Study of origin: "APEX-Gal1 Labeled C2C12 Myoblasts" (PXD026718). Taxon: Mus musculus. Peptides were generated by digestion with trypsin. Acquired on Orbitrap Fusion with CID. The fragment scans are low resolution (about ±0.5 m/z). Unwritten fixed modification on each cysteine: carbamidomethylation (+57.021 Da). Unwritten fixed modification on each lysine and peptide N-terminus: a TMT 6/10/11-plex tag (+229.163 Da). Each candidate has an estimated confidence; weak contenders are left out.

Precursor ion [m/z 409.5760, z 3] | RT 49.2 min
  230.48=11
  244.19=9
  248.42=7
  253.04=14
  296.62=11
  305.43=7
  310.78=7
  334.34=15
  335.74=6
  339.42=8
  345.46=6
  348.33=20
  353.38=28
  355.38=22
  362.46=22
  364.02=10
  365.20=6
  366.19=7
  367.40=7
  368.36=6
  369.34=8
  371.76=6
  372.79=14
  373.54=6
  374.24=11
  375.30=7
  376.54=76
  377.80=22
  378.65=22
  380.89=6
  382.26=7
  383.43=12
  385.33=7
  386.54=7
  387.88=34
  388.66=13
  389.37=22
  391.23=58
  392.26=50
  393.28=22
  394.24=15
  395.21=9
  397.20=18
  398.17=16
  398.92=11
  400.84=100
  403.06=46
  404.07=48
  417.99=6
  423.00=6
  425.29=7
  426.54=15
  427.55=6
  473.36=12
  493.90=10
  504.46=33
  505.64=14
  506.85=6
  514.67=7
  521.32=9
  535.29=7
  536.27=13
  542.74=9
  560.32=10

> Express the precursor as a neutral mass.
Using (m/z − 1.00728) × 3, the mass is 1225.706 Da.

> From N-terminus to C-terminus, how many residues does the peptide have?
Its length is 7 residues.

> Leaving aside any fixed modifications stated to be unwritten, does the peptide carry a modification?
No, there is none to report.

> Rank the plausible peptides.
YAGTTQK 0.90

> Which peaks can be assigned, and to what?
y1 +K	376.54
y2 +Q	504.46
b3 +YAG	521.32
b5²⁺ +TT	362.46
b6²⁺ +Q	426.54
prec-H2O³⁺	404.07
y2 isotope	505.64

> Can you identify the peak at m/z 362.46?
That peak, m/z 362.46, is b5²⁺: the first 5 residues (YAGTT), charge 2+.

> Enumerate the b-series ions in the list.
b3, b5 and b6.

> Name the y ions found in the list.
y1 and y2.

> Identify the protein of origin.
Pro-Pol-dUTPase polyprotein (pro-pol-dUTPase, V9H0W7), residues 626 to 632.